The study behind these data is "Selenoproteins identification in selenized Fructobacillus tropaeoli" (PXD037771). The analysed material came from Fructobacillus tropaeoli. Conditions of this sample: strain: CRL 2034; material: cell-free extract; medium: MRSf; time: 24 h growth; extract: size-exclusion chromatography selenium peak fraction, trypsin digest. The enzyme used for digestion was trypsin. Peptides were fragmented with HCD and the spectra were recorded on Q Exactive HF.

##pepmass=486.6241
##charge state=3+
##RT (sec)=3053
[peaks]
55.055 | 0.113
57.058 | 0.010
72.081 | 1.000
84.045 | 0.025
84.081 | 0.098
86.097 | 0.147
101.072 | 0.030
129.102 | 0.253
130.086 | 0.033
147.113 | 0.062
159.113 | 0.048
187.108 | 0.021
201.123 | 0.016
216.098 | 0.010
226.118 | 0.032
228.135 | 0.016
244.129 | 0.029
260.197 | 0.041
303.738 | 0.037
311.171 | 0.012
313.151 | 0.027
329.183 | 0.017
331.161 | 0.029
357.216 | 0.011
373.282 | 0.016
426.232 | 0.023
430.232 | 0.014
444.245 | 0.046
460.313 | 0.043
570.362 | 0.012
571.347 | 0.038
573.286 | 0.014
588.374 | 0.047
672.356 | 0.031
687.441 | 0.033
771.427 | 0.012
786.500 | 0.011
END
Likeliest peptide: VSDKIEVVQSLLK
Chance of being right: 99%
PTMs: none
Monoisotopic mass: 1456.8501 Da
Error: +0.3 ppm
Bond coverage: 9 of 12
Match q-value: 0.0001
Protein: Phosphoglycerate kinase (pgk, A0A3F3H4C0)
Location: 209-221
Taxon: Fructobacillus tropaeoli
Precursor neutral mass: 1456.850 Da
Peak identities:
* 72.08 = V immonium
* 84.05 = E-H2O immonium
* 84.08 = K-NH3 immonium
* 86.10 = L/I immonium
* 101.07 = Q immonium
* 129.10 = y1-H2O
* 130.09 = y1-NH3
* 147.11 = y1
* 159.11 = a2
* 187.11 = b2
* 201.12 = int(SL)
* 216.10 = int(QS)
* 228.14 = int(VQ)
* 244.13 = int(DK)
* 260.20 = y2
* 311.17 = int(QSL-H2O)
* 313.15 = int(SDK-H2O)
* 329.18 = int(QSL)
* 331.16 = int(SDK)
* 357.22 = int(DKI)
* 373.28 = y3
* 430.23 = b4
* 444.25 = int(SDKI)
* 460.31 = y4
* 570.36 = y5-H2O
* 571.35 = y5-NH3
* 588.37 = y5
* 672.36 = b6
* 687.44 = y6
* 771.43 = b7
* 786.50 = y7